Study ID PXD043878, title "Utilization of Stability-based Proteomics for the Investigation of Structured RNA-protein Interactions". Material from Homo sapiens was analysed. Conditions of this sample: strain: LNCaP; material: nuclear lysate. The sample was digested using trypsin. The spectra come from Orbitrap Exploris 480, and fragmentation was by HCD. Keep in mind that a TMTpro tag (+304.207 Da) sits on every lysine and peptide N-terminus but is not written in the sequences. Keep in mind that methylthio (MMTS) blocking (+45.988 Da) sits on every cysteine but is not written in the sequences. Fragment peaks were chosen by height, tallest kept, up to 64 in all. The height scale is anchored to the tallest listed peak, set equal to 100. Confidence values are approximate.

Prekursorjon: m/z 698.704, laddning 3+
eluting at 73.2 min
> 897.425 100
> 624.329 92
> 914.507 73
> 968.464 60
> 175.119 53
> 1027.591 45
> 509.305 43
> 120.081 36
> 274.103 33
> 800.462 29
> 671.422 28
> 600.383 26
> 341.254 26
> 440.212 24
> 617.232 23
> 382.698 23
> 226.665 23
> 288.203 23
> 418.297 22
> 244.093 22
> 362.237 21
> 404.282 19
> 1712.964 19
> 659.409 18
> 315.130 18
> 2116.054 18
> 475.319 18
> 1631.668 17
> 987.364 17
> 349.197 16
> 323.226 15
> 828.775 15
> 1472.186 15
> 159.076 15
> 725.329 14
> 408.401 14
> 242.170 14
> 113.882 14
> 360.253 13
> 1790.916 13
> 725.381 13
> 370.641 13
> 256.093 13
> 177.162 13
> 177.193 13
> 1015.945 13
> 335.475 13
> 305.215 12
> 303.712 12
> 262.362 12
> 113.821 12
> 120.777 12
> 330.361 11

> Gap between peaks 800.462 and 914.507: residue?
A gap of 114.045 fits asparagine (N), residue mass 114.043.

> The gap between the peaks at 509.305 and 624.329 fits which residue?
The residue matching the gap of 115.024 is aspartate (D), residue mass 115.027.

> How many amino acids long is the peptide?
Its length is 17 residues.

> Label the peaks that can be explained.
mz,ion
175.12,y1
288.20,y2
600.38,y5
671.42,y6
800.46,y7
914.51,y8
1027.59,y9
362.24,b1
509.31,b2
624.33,b3
725.38,b4
897.43,b6
968.46,b7
159.08,int TG
244.09,int NE
256.09,int DTG-18
274.10,int DTG
315.13,int NEA
120.08,imm F
305.22,intact tag

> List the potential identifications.
GFDTGDAVLNEAAQILR
ID confidence: confident, 99%

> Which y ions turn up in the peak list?
y1, y2, y5, y6, y7, y8 and y9.

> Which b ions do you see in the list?
b1, b2, b3, b4, b6 and b7.

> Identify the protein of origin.
RNA transcription, translation and transport factor protein (RTRAF, Q9Y224), residues 189 to 205.

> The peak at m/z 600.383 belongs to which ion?
m/z 600.383: y5, the last 5 residues (AQILR), charge 1+.